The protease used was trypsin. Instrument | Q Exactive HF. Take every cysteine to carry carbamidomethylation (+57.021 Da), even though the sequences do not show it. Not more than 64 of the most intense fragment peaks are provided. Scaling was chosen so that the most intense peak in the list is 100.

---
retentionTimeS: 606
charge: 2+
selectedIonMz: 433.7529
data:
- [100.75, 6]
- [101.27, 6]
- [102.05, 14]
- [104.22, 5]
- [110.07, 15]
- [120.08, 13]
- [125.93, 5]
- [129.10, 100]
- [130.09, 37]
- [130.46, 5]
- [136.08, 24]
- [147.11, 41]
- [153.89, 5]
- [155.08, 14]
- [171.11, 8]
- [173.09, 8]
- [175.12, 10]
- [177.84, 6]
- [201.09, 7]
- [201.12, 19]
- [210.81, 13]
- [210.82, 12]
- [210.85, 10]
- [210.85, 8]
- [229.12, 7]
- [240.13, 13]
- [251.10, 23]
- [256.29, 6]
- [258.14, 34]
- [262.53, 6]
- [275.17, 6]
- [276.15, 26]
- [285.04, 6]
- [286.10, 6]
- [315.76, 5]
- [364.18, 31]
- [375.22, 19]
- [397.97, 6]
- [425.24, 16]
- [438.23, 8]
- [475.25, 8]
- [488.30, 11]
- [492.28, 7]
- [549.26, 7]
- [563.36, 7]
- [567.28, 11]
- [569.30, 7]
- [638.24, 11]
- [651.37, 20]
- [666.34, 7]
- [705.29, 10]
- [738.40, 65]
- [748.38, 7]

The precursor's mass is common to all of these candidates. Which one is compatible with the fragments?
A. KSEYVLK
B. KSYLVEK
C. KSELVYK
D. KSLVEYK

The answer is B.

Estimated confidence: 0.99
Identified fragments: imm. E = 102.05 | y1-H2O = 129.10 | y1-NH3 = 130.09 | imm. Y = 136.08 | y1 = 147.11 | y2-H2O = 258.14 | y2 = 276.15 | internal SYL = 364.18 | y3 = 375.22 | precursor-NH3++ = 425.24 | b4-NH3 = 475.25 | y4 = 488.30 | b4 = 492.28 | y5 = 651.37 | y6 = 738.40